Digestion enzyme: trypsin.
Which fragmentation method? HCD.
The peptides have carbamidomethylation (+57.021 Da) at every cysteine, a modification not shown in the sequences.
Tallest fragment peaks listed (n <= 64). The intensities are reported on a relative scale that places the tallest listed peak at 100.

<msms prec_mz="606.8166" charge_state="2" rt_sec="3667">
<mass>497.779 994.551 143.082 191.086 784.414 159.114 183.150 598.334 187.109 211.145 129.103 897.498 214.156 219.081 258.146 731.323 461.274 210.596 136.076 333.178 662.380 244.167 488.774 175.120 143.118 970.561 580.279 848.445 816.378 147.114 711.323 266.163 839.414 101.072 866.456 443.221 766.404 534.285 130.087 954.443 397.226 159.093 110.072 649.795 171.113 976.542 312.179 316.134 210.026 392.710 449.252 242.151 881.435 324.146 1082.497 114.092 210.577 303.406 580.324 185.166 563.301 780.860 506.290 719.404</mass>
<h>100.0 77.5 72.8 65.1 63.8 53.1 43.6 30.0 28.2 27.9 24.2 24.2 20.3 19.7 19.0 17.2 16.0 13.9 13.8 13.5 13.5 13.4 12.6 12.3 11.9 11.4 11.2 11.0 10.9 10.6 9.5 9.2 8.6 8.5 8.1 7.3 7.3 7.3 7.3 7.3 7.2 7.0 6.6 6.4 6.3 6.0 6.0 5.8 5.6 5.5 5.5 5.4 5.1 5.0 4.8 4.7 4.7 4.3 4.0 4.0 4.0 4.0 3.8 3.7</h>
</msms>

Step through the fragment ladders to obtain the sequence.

With a charge of 2+, the precursor at m/z 606.8166 amounts to 1211.619 Da as a neutral molecule.

Starting from water plus a proton (19.018), the y series reads from the C-terminus:
y1 147.114: +128.096 = K
y ion 333.178: +186.064 = a gap that may be W, or A + D, or E + G (this step gives no order)
y ion 461.274: +128.096 = K
y ion 598.334: +137.060 = H
y ion 784.414: +186.080 = W
y ion 897.498: +113.084 = L/I
y ion 994.551: +97.053 = P
Subtract the last y ion from the whole peptide (MH+): 218.07 = a gap that may be A + M(+15.99), or M + S (this step gives no order)

b ions in order from the N-terminus, measured from a proton (1.007):
b2 219.081: +218.074 = a gap that may be A + M(+15.99), or M + S (this step gives no order)
b3 316.134: +97.053 = P

These singly charged ions give only part of the sequence: <gap 218.074>PLWHK<gap 186.064>K. Any L could be I.

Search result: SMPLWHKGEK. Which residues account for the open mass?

SM weighs 218.073, for the gap of 218.074.
GE weighs 186.064, for the gap of 186.064.
The peptide's calculated mass is 1211.612 Da.

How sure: confident, 99%
Matched peaks:
- 110.07: H immonium
- 129.10: y1-H2O
- 130.09: y1-NH3
- 147.11: y1
- 159.09: W immonium
- 183.15: int. PL-CO
- 191.09: a2
- 211.15: int. PL
- 219.08: b2
- 258.15: y2-H2O
- 266.16: int. HK
- 316.13: b3
- 324.15: int. WH
- 333.18: y3
- 392.71: y6++
- 397.23: int. PLW
- 449.25: y7++
- 461.27: y4
- 488.77: y8-H2O++
- 497.78: y8++
- 534.29: int. PLWH
- 563.30: y9++
- 580.32: y5-H2O
- 598.33: y5
- 662.38: int. PLWHK
- 719.40: int. PLWHKG
- 766.40: y6-H2O
- 784.41: y6
- 897.50: y7
- 976.54: y8-H2O
- 994.55: y8
Probably mixed in: SVAVYSEQDKMHMHR (3+), giving y1 175.12, b2 187.11, y2 312.18, y3 443.22, y4 580.28, y5 711.32, y6 839.41, y7 954.44, y8 1082.50